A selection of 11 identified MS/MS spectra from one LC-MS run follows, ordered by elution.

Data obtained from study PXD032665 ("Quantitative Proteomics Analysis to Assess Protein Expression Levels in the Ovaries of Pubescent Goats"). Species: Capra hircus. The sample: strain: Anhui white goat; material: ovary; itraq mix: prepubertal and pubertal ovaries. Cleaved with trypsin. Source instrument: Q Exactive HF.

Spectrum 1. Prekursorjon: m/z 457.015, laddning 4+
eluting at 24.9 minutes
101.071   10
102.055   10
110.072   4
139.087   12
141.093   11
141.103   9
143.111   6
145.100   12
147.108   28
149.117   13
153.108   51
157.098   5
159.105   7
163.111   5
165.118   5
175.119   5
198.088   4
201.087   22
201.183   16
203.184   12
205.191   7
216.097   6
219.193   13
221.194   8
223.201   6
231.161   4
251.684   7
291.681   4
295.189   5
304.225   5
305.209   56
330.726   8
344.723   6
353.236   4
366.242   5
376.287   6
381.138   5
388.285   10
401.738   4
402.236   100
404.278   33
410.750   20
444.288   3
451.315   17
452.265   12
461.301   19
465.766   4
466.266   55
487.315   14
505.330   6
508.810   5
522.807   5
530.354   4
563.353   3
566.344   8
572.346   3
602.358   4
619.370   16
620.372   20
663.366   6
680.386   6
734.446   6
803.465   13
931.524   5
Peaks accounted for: 402.236 -> b4++; 305.209 -> tag ion; 466.266 -> b5++; 451.315 -> y1; 803.465 -> b4; 101.071 -> Q immonium; 566.344 -> y2; 680.386 -> y3; 344.723 -> b3++; 663.366 -> y3-NH3; 522.807 -> b6++; 931.524 -> b5; 295.189 -> b2++; 231.161 -> b1++; 572.346 -> b2-NH3
Possible sequences:
1. [iTRAQ8plex]-RQVDQLTNDK[iTRAQ8plex] | 99%
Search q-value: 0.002 | From protein: Vimentin (VIM, A0A8C2RW95) | Position in protein: 173-182 | Species: Capra hircus | Measured neutral mass: 1824.031 Da

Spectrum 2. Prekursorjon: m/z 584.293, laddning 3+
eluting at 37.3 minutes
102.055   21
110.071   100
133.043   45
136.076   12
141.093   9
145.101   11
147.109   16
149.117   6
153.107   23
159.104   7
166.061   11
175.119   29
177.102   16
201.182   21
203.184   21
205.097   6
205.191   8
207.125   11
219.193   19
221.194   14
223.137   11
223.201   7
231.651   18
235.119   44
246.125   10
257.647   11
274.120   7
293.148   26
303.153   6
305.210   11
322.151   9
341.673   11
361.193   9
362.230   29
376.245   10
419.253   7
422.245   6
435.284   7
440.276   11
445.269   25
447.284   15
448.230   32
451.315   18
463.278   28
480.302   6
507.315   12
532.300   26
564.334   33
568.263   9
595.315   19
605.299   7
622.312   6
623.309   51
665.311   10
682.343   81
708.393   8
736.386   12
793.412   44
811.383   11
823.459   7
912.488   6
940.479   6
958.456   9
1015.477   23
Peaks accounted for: 110.071 -> H immonium; 682.343 -> y5; 623.309 -> b3; 133.043 -> C(cam) immonium; 793.412 -> b5; 235.119 -> internal-PH; 448.230 -> y3; 175.119 -> y1; 362.230 -> b1; 463.278 -> b2; 293.148 -> y4++; 445.269 -> b2-H2O; 1015.477 -> y8; 102.055 -> E immonium; 595.315 -> a3; 177.102 -> internal-GF-CO; 736.386 -> b4; 341.673 -> y5++; 305.210 -> tag ion; 811.383 -> y6; 207.125 -> internal-PH-CO; 246.125 -> internal-C[Carbamidomethyl]L-CO; 665.311 -> y5-NH3; 361.193 -> y2; 568.263 -> y4-NH3; 958.456 -> y7; 322.151 -> internal-PHS; 274.120 -> internal-C[Carbamidomethyl]L; 435.284 -> a2; 605.299 -> b3-H2O; 912.488 -> a6; 205.097 -> internal-GF; 940.479 -> b6
Possible sequences:
1. [iTRAQ8plex]-GTC[Carbamidomethyl]LGFEPHSWR | 99%
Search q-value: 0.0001 | Measured neutral mass: 1749.857 Da

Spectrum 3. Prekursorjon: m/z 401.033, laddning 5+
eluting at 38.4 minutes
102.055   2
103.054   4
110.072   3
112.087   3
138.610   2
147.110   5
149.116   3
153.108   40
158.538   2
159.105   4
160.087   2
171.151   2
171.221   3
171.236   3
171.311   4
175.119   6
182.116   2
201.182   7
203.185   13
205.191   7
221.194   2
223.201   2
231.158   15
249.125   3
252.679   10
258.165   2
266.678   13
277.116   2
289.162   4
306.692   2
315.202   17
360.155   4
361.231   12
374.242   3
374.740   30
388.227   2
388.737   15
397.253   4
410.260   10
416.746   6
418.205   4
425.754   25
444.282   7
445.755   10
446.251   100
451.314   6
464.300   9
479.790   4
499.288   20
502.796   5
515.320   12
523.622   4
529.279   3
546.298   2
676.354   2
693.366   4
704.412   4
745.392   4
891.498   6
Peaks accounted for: 446.251 -> b5++; 425.754 -> y4++; 499.288 -> y5++; 315.202 -> b3++; 231.158 -> b1++; 388.737 -> b4++; 266.678 -> b2++; 361.231 -> y3++; 515.320 -> b2-NH3; 416.746 -> y4-H2O++; 451.314 -> y1; 891.498 -> b5; 502.796 -> b6++; 360.155 -> internal-PFD; 112.087 -> R-NH3 immonium; 102.055 -> E immonium; 306.692 -> b3-NH3++; 277.116 -> internal-FE; 258.165 -> b2-NH3++
Possible sequences:
1. [iTRAQ8plex]-RAPFDLFENRK[iTRAQ8plex] | 99%
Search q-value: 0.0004 | Measured neutral mass: 2000.129 Da

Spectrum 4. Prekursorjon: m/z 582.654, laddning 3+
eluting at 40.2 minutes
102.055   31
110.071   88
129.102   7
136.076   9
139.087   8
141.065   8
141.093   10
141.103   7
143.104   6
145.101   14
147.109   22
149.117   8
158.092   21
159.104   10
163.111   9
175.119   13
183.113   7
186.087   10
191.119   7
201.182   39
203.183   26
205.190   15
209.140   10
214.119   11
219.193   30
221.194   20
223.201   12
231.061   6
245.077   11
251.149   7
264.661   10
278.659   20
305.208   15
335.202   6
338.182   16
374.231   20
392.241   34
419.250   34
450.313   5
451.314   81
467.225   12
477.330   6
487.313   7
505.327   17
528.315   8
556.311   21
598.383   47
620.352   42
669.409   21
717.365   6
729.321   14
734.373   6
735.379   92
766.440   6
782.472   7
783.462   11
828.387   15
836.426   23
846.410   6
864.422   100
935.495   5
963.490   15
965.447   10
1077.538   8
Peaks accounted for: 864.422 -> b5; 735.379 -> b4; 451.314 -> y1; 598.383 -> y2; 620.352 -> b3; 392.241 -> b1; 102.055 -> E immonium; 836.426 -> a5; 505.327 -> b2; 305.208 -> tag ion; 963.490 -> b6; 783.462 -> y4; 1077.538 -> b7; 487.313 -> b2-H2O; 717.365 -> b4-H2O; 846.410 -> b5-H2O; 477.330 -> a2; 766.440 -> y4-NH3; 935.495 -> a6
Possible sequences:
1. [iTRAQ8plex]-SLDDEVNAFK[iTRAQ8plex] | 99%
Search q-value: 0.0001 | From protein: Septin (SEPTIN6, A0A452DSA0) | Position in protein: 398-407 | Species: Capra hircus | Measured neutral mass: 1744.940 Da
Probably co-isolated: [iTRAQ8plex]-NHLLHVFDEYR, charge 3, m/z 582.98; its peaks: 175.119 -> y1; 338.182 -> y2; 467.225 -> y3; 556.311 -> b2; 729.321 -> y5; 828.387 -> y6; 965.447 -> y7

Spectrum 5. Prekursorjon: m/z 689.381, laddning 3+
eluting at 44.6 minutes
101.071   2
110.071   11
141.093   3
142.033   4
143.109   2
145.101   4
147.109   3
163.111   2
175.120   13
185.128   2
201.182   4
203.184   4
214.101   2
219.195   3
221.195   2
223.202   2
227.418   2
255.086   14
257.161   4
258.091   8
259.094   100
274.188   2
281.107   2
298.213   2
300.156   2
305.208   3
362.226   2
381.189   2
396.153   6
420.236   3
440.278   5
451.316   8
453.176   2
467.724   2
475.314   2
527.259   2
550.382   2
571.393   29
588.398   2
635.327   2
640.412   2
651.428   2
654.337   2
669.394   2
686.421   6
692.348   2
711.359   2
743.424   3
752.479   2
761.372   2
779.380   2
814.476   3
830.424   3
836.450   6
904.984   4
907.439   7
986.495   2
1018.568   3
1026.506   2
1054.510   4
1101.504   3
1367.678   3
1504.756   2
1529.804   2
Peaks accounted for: 451.316 -> y1; 907.439 -> b6; 1054.510 -> b7; 420.236 -> b1; 101.071 -> Q immonium; 752.479 -> y4; 550.382 -> y2; 635.327 -> b3; 651.428 -> y3; 779.380 -> b5; 1026.506 -> a7; 692.348 -> b4; 761.372 -> b5-H2O
Possible sequences:
1. [iTRAQ8plex]-DTNGSQFFITTVK[iTRAQ8plex] | 90%
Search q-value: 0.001 | From protein: Peptidyl-prolyl cis-trans isomerase (PPIB, A0A8C2NNV8) | Position in protein: 163-175 | Species: Capra hircus | Measured neutral mass: 2065.121 Da

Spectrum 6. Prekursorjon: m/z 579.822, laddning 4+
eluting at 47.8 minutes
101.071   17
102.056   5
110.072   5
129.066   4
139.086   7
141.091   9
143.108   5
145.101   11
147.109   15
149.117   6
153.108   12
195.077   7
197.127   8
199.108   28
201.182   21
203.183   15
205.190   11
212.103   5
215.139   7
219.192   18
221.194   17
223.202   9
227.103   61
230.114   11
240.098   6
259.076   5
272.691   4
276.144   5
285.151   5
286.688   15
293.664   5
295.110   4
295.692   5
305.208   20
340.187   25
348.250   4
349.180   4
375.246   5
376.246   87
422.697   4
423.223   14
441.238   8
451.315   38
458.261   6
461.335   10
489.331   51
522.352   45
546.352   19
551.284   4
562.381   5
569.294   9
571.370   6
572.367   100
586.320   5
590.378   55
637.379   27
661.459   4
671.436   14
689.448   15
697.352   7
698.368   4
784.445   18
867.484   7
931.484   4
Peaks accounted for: 572.367 -> b3-H2O; 376.246 -> b1; 227.103 -> internal-PE; 590.378 -> b3; 489.331 -> b2; 522.352 -> y2; 451.315 -> y1; 199.108 -> internal-PE-CO; 637.379 -> y3; 340.187 -> internal-PEL; 305.208 -> tag ion; 784.445 -> y4; 101.071 -> Q immonium; 689.448 -> b4; 671.436 -> b4-H2O; 230.114 -> internal-TQ; 461.335 -> a2; 569.294 -> internal-PELTQ; 197.127 -> internal-VP; 867.484 -> y5-CH4SO; 697.352 -> internal-PELTQQ; 215.139 -> internal-LT; 212.103 -> internal-TQ-H2O; 562.381 -> a3; 102.056 -> E immonium; 295.110 -> internal-M[Oxidation]F; 931.484 -> y5; 348.250 -> a1
Possible sequences:
1. [iTRAQ8plex]-ALTVPELTQQM[Oxidation]FDAK[iTRAQ8plex] | 99%
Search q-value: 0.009 | Measured neutral mass: 2315.259 Da

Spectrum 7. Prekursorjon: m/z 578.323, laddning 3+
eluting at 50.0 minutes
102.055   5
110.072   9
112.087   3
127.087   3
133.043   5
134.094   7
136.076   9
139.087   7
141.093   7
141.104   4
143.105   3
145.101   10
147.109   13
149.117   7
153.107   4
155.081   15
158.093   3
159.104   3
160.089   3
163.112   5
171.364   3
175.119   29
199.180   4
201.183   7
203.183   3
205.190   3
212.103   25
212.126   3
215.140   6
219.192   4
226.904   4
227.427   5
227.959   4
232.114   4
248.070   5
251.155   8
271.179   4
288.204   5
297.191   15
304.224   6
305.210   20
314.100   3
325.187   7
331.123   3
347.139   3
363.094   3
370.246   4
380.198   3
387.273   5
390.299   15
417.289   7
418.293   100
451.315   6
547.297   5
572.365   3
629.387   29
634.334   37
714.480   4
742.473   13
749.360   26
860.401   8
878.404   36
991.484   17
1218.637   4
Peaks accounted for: 418.293 -> b1; 634.334 -> y5; 878.404 -> y7; 175.119 -> y1; 629.387 -> b4; 749.360 -> y6; 212.103 -> internal-PGG; 305.210 -> tag ion; 991.484 -> y8; 390.299 -> a1; 155.081 -> internal-PG; 742.473 -> b5; 860.401 -> y7-H2O; 325.187 -> internal-PGGI; 288.204 -> y2; 133.043 -> C(cam) immonium; 102.055 -> E immonium; 547.297 -> y4; 387.273 -> y3; 248.070 -> internal-SC[Carbamidomethyl]; 714.480 -> a5; 271.179 -> y2-NH3; 1218.637 -> y11; 370.246 -> y3-NH3; 158.093 -> y1-NH3; 127.087 -> internal-PG-CO; 112.087 -> R-NH3 immonium; 347.139 -> internal-SC[Carbamidomethyl]V; 572.365 -> b3; 363.094 -> internal-DSC[Carbamidomethyl]
Possible sequences:
1. [iTRAQ8plex]-IPGGIIEDSC[Carbamidomethyl]VLR | 99%
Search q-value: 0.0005 | Measured neutral mass: 1731.947 Da

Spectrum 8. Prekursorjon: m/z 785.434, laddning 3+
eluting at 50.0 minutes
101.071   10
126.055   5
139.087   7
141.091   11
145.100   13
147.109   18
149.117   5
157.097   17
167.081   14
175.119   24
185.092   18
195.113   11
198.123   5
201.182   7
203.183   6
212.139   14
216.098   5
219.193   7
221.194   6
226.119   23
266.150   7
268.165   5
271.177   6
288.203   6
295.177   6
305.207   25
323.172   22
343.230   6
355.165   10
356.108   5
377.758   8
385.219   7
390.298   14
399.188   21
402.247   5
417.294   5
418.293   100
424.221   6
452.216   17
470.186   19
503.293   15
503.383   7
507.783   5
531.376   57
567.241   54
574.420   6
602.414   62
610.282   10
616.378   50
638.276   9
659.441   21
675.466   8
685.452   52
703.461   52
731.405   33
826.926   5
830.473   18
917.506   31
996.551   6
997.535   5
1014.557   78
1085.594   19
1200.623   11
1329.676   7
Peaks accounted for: 418.293 -> b1; 1014.557 -> y9; 602.414 -> b3; 531.376 -> b2; 567.241 -> internal-PPQED; 685.452 -> b4-H2O; 703.461 -> b4; 616.378 -> y5; 731.405 -> y6; 917.506 -> y8; 175.119 -> y1; 226.119 -> internal-PQ; 323.172 -> internal-PPQ; 399.188 -> internal-PSVD; 1085.594 -> y10; 470.186 -> internal-PQED; 185.092 -> internal-PS; 830.473 -> y7; 452.216 -> internal-PPQE; 157.097 -> internal-PS-CO; 503.293 -> y4; 390.298 -> a1; 167.081 -> internal-PS-H2O; 195.113 -> internal-PP; 1200.623 -> y11; 101.071 -> Q immonium; 638.276 -> internal-PPQEDA; 675.466 -> a4; 503.383 -> a2; 1329.676 -> y12; 385.219 -> y3-NH3; 424.221 -> internal-TPPQ; 288.203 -> y2; 574.420 -> a3; 271.177 -> y2-NH3; 996.551 -> y9-H2O; 402.247 -> y3; 216.098 -> internal-TN; 198.123 -> internal-PQ-CO; 507.783 -> y9++; 997.535 -> y9-NH3
Possible sequences:
1. [iTRAQ8plex]-ILATPPQEDAPSVDITNIR | 99%
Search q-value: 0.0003 | From protein: Transketolase (TKT, A0A8C2SJN3) | Position in protein: 284-302 | Species: Capra hircus | Measured neutral mass: 2353.280 Da

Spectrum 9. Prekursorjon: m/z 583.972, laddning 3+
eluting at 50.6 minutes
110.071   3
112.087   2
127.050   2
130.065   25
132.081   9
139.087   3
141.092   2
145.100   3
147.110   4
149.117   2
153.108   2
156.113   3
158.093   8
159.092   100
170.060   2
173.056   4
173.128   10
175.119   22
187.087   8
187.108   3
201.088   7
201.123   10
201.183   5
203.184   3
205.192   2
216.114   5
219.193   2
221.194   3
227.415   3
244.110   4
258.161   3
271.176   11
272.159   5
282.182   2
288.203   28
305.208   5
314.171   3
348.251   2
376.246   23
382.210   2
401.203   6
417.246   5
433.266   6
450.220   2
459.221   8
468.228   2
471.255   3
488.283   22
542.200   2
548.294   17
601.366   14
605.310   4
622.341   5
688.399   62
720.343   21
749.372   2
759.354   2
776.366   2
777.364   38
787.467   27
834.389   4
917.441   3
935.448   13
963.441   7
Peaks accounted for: 159.092 -> W immonium; 688.399 -> y6; 777.364 -> b6; 288.203 -> y2; 787.467 -> y7; 376.246 -> b1; 175.119 -> y1; 488.283 -> y4; 720.343 -> b5; 548.294 -> b3; 601.366 -> y5; 935.448 -> a7; 271.176 -> y2-NH3; 173.128 -> internal-SL-CO; 201.123 -> internal-SL; 158.093 -> y1-NH3; 963.441 -> b7; 201.088 -> internal-AE; 433.266 -> b2; 401.203 -> internal-SLAE; 216.114 -> internal-GW-CO; 417.246 -> y3; 272.159 -> internal-SLA; 244.110 -> internal-GW; 605.310 -> b4; 173.056 -> internal-GD; 314.171 -> internal-LAE; 187.108 -> internal-VS; 471.255 -> y4-NH3; 759.354 -> b6-H2O; 112.087 -> R-NH3 immonium; 749.372 -> a6; 348.251 -> a1
Possible sequences:
1. [iTRAQ8plex]-AGDGDGWVSLAELR | 99%
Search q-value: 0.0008 | From protein: Reticulocalbin-3 (RCN3, A0A452E684) | Position in protein: 98-111 | Species: Capra hircus | Measured neutral mass: 1748.894 Da

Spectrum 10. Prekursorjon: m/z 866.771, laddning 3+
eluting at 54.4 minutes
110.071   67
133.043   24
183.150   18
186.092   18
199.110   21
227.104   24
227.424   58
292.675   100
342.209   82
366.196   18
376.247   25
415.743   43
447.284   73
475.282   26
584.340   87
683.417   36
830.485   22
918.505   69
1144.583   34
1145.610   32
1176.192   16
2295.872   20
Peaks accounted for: 292.675 -> b3++; 584.340 -> b3; 342.209 -> b4++; 447.284 -> b2; 918.505 -> y8; 110.071 -> H immonium; 415.743 -> b5++; 683.417 -> b4; 1144.583 -> y10; 376.247 -> b1; 133.043 -> C(cam) immonium; 830.485 -> b5
Possible sequences:
1. [iTRAQ8plex]-AAHVFFTDTC[Carbamidomethyl]PEPLFSELGR | 90%
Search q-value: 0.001 | From protein: Syntaxin binding protein 2 (STXBP2, A0A8C2S0X4) | Position in protein: 113-132 | Species: Capra hircus | Measured neutral mass: 2597.291 Da

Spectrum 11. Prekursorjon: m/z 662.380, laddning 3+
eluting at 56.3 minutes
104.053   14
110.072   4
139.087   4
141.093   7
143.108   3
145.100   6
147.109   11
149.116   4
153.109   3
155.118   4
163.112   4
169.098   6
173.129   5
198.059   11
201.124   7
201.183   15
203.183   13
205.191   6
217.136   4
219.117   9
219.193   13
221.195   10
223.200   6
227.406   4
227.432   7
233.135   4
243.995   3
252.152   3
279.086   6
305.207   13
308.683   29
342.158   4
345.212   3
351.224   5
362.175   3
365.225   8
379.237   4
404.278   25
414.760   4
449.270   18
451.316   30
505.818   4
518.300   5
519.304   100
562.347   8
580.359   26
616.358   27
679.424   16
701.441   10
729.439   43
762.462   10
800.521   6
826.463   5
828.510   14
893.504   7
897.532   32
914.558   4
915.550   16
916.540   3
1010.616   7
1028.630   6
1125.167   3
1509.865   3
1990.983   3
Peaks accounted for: 519.304 -> b2; 729.439 -> b4; 897.532 -> b6-H2O; 451.316 -> y1; 616.358 -> b3; 580.359 -> y2; 404.278 -> b1; 679.424 -> y3; 915.550 -> b6; 828.510 -> b5; 104.053 -> M immonium; 762.462 -> y4-CH4SO; 562.347 -> y2-H2O; 893.504 -> y5-CH4SO; 201.124 -> internal-SL; 1010.616 -> b7-H2O; 1028.630 -> b7; 800.521 -> a5; 173.129 -> internal-SL-CO; 826.463 -> y4
Possible sequences:
1. [iTRAQ8plex]-VDPLVSLMM[Oxidation]VEK[iTRAQ8plex] | 98%
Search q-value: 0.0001 | Measured neutral mass: 1984.118 Da